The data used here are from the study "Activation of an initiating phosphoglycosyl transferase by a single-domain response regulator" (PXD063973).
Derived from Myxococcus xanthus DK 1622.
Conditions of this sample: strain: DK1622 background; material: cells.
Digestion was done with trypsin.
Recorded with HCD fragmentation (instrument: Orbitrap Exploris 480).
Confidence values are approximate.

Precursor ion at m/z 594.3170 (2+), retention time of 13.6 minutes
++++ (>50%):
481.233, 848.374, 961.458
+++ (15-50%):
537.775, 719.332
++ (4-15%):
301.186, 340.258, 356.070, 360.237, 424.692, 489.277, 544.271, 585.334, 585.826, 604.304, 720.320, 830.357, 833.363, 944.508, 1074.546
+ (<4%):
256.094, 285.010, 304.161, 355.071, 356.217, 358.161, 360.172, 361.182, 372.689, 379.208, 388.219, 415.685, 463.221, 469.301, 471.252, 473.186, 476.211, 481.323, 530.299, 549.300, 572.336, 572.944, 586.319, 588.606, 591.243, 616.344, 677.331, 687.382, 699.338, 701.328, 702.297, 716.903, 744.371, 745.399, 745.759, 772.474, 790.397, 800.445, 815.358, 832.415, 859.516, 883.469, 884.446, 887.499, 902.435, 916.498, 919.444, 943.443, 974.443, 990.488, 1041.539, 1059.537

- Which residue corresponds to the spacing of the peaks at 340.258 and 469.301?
  Measured gap 129.043 versus residue mass 129.043: a match to glutamate (E).

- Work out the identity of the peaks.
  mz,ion
340.258,b3
356.217,IIE internal
358.161,IED internal
360.172,y6^2+
360.237,y3
415.685,y7-H2O^2+
424.692,y7^2+
469.301,b4
473.186,IEDD internal
481.233,y8^2+
489.277,y4
537.775,y9^2+
604.304,y5
701.328,y6-H2O
719.332,y6
830.357,y7-H2O
848.374,y7
943.443,y8-H2O
961.458,y8
1074.546,y9

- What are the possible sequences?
  LIIEDDEGRK
Confidence: 0.99
Likely interfering peptide: RTGSTLALSGPK (2+), giving y3 301.186, y4 388.219, y6 572.336, b6 616.344, b7 687.382, b9 887.499